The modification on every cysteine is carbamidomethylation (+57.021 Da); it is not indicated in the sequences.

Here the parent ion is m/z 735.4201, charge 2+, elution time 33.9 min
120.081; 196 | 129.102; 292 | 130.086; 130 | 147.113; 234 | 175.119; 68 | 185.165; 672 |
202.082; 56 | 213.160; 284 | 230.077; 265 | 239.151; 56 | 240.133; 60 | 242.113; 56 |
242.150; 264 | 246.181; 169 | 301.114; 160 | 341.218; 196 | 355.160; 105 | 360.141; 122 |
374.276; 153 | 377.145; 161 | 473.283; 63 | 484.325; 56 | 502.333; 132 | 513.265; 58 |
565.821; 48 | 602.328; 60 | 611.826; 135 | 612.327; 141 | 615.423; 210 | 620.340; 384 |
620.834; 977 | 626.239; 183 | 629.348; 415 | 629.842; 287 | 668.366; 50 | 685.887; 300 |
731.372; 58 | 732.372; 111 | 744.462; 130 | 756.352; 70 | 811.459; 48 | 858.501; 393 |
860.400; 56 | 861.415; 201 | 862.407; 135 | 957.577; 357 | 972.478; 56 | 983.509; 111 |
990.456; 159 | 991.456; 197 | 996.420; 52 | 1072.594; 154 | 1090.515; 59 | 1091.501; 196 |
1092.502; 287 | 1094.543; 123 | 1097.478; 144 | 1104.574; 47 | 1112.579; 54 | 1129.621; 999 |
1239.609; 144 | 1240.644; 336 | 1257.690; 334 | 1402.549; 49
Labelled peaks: 129.102 -> y1-18, 130.086 -> y1-17, 147.113 -> y1, 185.165 -> a2, 213.160 -> b2, 242.150 -> int(LQ), 246.181 -> y2, 301.114 -> int(QGD), 341.218 -> b3, 374.276 -> y3, 484.325 -> y4-18, 502.333 -> y4, 513.265 -> b5, 612.327 -> b6, 615.423 -> y5, 620.340 -> y11-18^2, 620.834 -> y11-17^2, 629.348 -> y11^2, 685.887 -> y12^2, 744.462 -> y6, 858.501 -> y7, 957.577 -> y8, 1072.594 -> y9, 1112.579 -> y10-17, 1129.621 -> y10, 1240.644 -> y11-17, 1257.690 -> y11
Peptide matches:
  VLQGDVNEIQKVK 0.99
PTMs: none
Chemical formula: C64H112N18O21
Share of listed intensity explained: 65%
Bonds covered: 12 of 12
Precursor neutral mass: 1468.826 Da
Order taken from the database: none

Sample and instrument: In terms of species, the sample is from Homo sapiens. Protease: trypsin. Method used for fragmentation: HCD.